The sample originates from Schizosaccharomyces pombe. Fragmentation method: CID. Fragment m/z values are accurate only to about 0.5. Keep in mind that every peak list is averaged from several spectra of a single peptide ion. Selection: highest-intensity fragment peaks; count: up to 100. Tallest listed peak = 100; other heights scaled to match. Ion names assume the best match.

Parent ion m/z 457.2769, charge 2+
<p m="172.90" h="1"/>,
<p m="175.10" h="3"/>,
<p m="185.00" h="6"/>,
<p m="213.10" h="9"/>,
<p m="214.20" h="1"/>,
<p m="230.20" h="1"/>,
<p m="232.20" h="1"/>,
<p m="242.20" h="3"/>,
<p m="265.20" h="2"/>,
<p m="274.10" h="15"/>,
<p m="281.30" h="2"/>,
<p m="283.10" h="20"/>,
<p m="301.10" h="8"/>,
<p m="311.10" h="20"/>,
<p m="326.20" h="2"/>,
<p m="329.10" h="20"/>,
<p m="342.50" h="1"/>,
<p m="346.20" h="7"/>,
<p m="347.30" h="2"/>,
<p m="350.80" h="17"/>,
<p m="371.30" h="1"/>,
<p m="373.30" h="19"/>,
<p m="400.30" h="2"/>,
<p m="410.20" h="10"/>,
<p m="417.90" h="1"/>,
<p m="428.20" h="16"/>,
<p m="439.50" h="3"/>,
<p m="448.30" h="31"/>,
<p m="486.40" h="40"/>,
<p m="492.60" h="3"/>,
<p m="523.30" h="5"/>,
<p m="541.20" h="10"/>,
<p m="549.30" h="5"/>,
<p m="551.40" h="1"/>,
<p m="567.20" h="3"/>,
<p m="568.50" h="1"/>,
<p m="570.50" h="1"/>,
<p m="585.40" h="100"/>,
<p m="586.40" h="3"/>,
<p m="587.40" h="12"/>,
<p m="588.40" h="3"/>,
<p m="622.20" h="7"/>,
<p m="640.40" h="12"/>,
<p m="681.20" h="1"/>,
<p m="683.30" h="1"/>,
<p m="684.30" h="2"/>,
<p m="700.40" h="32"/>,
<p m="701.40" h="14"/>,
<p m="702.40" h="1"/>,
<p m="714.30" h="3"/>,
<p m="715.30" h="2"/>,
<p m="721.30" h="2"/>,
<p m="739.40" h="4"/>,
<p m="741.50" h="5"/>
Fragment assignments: 175.10 [y1 +R], 274.10 [y2 +V], 373.30 [y3 +V], 486.40 [y4 +L], 585.40 [y5 +V], 741.50 [y7 +GV], 329.10 [b4], 428.20 [b5 +V], 541.20 [b6 +L], 640.40 [b7 +V], 739.40 [b8 +V], 311.10 [b4-H2O], 410.20 [b5-H2O], 523.30 [b6-H2O], 301.10 [a4], 448.30 [parent-H2O++], 586.40 [y5 M+1]
Sequence: GDGVVLVVR (99%)
PTMs: none
Cleavages seen: 6 of 8
Protein match: Small nuclear ribonucleoprotein Sm D2 (smd2, O14036)
Order taken from the database: G1-D2, G3-V4